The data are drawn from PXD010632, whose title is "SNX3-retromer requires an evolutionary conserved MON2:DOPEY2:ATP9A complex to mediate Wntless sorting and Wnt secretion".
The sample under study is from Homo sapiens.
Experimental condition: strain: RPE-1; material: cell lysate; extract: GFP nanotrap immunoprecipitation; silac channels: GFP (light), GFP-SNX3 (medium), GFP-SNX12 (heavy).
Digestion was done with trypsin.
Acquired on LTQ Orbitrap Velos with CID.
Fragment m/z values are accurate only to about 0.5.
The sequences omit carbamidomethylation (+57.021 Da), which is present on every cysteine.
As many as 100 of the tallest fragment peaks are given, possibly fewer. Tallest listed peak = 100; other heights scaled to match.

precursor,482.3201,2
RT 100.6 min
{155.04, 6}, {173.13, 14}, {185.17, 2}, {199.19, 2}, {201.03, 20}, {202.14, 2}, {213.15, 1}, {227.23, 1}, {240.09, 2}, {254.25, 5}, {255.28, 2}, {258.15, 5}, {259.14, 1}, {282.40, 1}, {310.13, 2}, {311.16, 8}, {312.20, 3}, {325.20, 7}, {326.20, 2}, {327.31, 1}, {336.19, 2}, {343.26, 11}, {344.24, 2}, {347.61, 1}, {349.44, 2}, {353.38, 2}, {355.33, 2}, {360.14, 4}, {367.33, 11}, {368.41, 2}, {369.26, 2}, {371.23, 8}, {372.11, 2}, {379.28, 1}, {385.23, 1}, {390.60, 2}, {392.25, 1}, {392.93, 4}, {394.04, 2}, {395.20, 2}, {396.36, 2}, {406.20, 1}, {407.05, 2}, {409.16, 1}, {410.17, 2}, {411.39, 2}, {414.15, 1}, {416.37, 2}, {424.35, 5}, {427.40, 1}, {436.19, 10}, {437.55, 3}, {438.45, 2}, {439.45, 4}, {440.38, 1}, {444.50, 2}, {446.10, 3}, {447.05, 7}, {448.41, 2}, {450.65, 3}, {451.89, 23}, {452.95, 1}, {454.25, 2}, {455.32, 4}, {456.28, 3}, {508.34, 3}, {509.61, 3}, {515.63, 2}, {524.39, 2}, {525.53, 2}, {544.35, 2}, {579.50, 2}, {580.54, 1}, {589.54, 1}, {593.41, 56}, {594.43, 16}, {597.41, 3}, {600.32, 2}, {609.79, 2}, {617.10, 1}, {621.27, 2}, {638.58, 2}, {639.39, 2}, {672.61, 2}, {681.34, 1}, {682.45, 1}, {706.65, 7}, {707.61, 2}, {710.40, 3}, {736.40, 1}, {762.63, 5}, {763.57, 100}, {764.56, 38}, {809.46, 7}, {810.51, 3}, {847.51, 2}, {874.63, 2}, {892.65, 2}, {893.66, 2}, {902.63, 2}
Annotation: y7 763.57, y5 593.41, y7 isotope 764.56, b2 201.03, y5 isotope 594.43, a2 173.13, y3 367.33, a4 343.26, b4 371.23, b8 809.46, y6 706.65, b3 258.15, y2 254.25, b7 710.40, b8 isotope 810.51, b6 597.41, y6 isotope 707.61, b3-H2O 240.09, b4 isotope 372.11, y3 isotope 368.41
Candidate: AEGILLLVK[Label:13C(6)15N(2)]
Confidence: 99%
Monoisotopic mass: 962.6256 Da
Precursor error: +0.1 ppm
Backbone bonds with an ion: 6 of 8
Observed mass: 962.626 Da
Residues whose order the peaks leave open: A1-E2